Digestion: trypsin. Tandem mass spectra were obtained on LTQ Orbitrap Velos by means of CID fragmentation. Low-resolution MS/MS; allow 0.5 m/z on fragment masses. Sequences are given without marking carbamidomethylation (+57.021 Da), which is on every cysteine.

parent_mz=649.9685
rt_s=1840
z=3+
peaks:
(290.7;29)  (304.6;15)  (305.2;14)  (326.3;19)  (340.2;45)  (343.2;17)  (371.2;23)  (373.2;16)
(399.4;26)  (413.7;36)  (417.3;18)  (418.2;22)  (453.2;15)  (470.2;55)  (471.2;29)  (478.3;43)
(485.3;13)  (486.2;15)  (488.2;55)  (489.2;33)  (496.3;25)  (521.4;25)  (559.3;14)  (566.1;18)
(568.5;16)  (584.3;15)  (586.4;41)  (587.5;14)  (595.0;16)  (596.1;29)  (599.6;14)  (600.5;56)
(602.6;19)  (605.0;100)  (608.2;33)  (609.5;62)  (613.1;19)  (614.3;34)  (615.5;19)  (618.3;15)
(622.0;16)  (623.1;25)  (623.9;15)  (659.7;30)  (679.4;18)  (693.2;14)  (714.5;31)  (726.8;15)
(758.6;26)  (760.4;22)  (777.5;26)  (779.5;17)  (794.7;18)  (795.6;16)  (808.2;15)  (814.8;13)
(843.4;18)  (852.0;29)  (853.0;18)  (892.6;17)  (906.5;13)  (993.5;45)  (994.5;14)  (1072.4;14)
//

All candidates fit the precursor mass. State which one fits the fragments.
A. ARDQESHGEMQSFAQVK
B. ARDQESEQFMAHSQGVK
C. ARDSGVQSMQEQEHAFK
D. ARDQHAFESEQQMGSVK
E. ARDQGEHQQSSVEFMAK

Candidate D, ARDQHAFESEQQMGSVK.

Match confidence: very high
What each peak is: {"b6++": 340.2, "b3": 343.2, "y4-NH3": 373.2, "b7++": 413.7, "b4-H2O": 453.2, "b8++": 478.3, "y5": 521.4, "b10++": 586.4, "b5": 608.2, "b6": 679.4, "b12++": 714.5, "y7-NH3": 760.4, "y7": 777.5, "b15++ or y15-H2O++": 852.0, "y8": 906.5, "y9": 993.5, "y9 13C": 994.5}